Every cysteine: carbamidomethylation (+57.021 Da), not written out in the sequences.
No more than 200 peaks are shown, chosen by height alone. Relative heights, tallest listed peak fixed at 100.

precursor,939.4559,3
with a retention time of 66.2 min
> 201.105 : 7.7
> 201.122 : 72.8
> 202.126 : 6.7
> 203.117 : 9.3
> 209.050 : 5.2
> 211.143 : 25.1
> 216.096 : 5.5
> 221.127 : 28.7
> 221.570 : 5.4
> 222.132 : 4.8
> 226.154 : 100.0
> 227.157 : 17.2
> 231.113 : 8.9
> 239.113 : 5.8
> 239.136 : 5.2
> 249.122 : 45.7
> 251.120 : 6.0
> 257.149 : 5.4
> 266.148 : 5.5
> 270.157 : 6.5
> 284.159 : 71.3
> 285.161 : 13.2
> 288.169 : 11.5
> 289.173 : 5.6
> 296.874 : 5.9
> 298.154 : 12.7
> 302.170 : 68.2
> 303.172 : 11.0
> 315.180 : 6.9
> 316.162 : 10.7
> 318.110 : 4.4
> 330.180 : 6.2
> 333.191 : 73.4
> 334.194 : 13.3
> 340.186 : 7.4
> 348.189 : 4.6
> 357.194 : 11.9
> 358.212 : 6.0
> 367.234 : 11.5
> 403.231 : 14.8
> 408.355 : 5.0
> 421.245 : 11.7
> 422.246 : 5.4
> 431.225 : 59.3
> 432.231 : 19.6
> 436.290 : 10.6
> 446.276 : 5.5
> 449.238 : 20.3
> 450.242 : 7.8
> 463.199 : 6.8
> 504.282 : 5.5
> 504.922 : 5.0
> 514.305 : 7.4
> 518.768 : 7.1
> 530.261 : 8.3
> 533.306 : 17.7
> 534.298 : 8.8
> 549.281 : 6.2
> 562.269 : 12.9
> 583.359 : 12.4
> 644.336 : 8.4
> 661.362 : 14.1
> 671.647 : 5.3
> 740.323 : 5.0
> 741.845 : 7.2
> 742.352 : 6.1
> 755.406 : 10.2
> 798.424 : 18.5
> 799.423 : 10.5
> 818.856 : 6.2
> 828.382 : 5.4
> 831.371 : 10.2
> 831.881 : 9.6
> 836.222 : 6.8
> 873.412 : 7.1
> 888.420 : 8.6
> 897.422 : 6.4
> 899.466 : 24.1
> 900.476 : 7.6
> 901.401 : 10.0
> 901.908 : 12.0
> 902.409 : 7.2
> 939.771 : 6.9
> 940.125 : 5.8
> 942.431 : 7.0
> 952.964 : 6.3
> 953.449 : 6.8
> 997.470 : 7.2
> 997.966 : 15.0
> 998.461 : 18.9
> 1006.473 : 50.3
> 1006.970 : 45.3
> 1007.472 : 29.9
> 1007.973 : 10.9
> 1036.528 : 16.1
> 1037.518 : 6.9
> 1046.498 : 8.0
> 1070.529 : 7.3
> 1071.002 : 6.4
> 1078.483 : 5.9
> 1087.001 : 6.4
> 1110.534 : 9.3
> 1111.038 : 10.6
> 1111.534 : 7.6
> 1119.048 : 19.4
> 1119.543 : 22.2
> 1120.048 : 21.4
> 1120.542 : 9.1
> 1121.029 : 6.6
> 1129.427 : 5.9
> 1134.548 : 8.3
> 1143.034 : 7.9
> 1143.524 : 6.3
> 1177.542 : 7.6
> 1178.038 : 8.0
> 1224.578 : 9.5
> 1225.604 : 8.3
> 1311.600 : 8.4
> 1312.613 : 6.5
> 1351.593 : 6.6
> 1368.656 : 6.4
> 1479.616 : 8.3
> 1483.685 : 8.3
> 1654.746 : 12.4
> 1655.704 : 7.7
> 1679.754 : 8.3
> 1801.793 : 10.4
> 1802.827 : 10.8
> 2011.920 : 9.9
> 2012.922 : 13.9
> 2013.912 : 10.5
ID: TVTFMPKPIFGDNGSGMHTHQSIWK
How sure: near certain
Modified residues: none
Formula: C127H190N34O35S2
Calculated monoisotopic mass: 2815.3574 Da
Protein's organism: Nitrospira moscoviensis
Precursor neutral mass: 2815.346 Da
Peak annotations:
333.19 → y2
446.28 → y3
533.31 → y4
661.36 → y5
798.42 → y6
899.47 → y7
1036.53 → y8
518.77 → y8++
1224.58 → y10
1311.60 → y11
1368.66 → y12
741.85 → y13++
1654.75 → y15
1801.79 → y16
901.40 → y16++
2011.92 → y18
1006.47 → y18++
1070.53 → y19++
1119.05 → y20++
201.12 → b2
302.17 → b3
449.24 → b4
315.18 → y2-H2O
316.16 → y2-NH3
644.34 → y5-NH3
818.86 → y15-H2O++
997.47 → y18-H2O++
997.97 → y18-NH3++
1110.53 → y20-NH3++
284.16 → b3-H2O
431.23 → b4-H2O
562.27 → b5-H2O
1177.54 → b22-NH3++
421.25 → a4
211.14 → int PI
216.10 → int QS
221.13 → int TF-CO
226.15 → int PK
231.11 → int TF-H2O
239.11 → int HT
249.12 → int TF
330.18 → int VTF-H2O
348.19 → int VTF
357.19 → int MPK
358.21 → int PIF
436.29 → int PKPI
530.26 → int PIFGD
583.36 → int PKPIF
202.13 → b2 M+1
222.13 → int TF-CO M+1
227.16 → int PK M+1
285.16 → b3-H2O M+1
303.17 → b3 M+1
334.19 → y2 M+1
422.25 → a4 M+1
432.23 → b4-H2O M+1
450.24 → b4 M+1
742.35 → y13++ M+1
799.42 → y6 M+1
900.48 → y7 M+1
901.91 → y16++ M+1
902.41 → y16++ M+2
998.46 → y18-NH3++ M+1
1006.97 → y18++ M+1
1007.47 → y18++ M+2
1007.97 → y18++ M+3
1111.04 → y20-NH3++ M+1
1111.53 → y20-NH3++ M+2
1119.54 → y20++ M+1
1120.05 → y20++ M+2
1120.54 → y20++ M+3
1178.04 → b22-NH3++ M+1
1312.61 → y11 M+1
2012.92 → y18 M+1
2013.91 → y18 M+2

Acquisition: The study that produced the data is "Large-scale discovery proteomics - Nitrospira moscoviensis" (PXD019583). This one is from Nitrospira moscoviensis. Deep discovery proteomics of the nitrite-oxidizing bacterium Nitrospira moscoviensis grown on nitrite in a membrane bioreactor, to confirm expression of a genome-scale metabolic model. A soluble/whole-cell protein digest was split into 8 high pH reversed-phase fractions, and a membrane protein fraction was digested with five protease schemes; each was injected in duplicate. Sample details: run type: fraction series; strain: M-1; genome: NZ_CP011801.1; material: cells; medium: NOB mineral salts medium with nitrite; setting: membrane bioreactor, steady state; extract: soluble protein fraction, high pH reversed-phase fractionated; fraction: high pH fraction 8. Proteins were digested with trypsin. Spectra from Q Exactive.